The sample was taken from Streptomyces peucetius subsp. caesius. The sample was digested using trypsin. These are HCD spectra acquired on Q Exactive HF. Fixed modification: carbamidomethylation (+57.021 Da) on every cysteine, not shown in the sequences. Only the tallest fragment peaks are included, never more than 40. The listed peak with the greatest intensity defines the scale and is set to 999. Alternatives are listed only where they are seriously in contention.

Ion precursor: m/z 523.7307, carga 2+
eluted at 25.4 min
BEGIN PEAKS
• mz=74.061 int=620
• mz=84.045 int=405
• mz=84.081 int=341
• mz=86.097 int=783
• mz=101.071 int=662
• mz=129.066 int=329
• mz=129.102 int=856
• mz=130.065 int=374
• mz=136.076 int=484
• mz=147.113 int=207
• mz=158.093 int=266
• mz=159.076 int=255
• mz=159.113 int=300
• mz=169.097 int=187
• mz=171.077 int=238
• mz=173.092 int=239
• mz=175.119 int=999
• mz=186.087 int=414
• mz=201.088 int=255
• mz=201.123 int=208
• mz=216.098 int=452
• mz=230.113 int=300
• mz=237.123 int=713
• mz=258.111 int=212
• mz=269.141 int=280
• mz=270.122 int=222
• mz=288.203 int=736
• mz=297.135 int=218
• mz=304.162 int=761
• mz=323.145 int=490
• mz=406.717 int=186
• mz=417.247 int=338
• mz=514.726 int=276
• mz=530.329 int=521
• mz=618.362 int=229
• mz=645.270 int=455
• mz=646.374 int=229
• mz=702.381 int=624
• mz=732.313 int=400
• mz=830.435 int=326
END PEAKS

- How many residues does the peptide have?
  Peptide length = 8 residues.

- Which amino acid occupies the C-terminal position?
  Arginine, i.e. R.

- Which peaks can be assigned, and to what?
  175.119 -> y1; 304.162 -> y2; 323.145 -> y5²⁺; 732.313 -> y6; 158.093 -> y1-NH3; 297.135 -> b2-H2O; 101.071 -> a1; 514.726 -> precursor-H2O²⁺; 84.045 -> E-H2O immonium

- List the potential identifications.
  QWSPEDER (99%)